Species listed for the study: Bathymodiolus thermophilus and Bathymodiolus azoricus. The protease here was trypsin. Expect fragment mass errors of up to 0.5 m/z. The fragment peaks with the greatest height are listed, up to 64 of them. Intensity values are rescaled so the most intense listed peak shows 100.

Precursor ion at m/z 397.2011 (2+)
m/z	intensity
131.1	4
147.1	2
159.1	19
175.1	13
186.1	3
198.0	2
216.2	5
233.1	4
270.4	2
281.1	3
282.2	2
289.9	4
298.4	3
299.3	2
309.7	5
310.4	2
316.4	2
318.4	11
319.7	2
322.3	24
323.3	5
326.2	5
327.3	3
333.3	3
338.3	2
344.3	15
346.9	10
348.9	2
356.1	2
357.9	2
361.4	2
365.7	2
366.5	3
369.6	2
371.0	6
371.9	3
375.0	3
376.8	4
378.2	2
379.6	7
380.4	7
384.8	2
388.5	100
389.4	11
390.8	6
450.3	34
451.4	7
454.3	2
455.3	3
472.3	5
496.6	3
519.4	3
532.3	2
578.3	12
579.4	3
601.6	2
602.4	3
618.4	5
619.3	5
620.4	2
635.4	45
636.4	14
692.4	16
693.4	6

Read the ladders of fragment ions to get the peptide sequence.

Since the precursor at m/z 397.2011 has charge 2+, its neutral mass is 792.388 Da.

y series, C-terminal end first, starting from the mass of water plus a proton (19.018):
y1 175.1: +156.1 = R
y2 322.3: +147.2 = F
y3 450.3: +128.0 = K/Q
y4 578.3: +128.0 = K/Q
y5 635.4: +57.1 = G
y6 692.4: +57.0 = G
Delta (MH+ - last y): 101.0 = T

The b ladder begins at 1.007 (a proton) and is read from the N-terminus:
b2 159.1: +158.1 = a gap (could be A + S, or G + T, in either order)
b3 216.2: +57.1 = G
b4 344.3: +128.1 = K/Q
b5 472.3: +128.0 = K/Q
b6 619.3: +147.0 = F
Delta mass, final b ion to full peptide (MH+ minus water): 156.1 = R

Answer: the peptide is TGGQQFR, with calculated mass 792.388 Da. Telling K from Q takes more than these masses.

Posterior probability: 99%
Marked peaks:
175.1: y(1)
322.3: y(2)
450.3: y(3)
578.3: y(4)
635.4: y(5)
318.4: y(5) 2+
692.4: y(6)
346.9: y(6) 2+
159.1: b(2)
216.2: b(3)
344.3: b(4)
472.3: b(5)
619.3: b(6)
618.4: y(5)-NH3
326.2: b(4)-H2O
455.3: b(5)-NH3
602.4: b(6)-NH3
131.1: a(2)
388.5: p-H2O 2+
451.4: y(3) iso1
579.4: y(4) iso1
620.4: b(6) iso1
636.4: y(5) iso1
693.4: y(6) iso1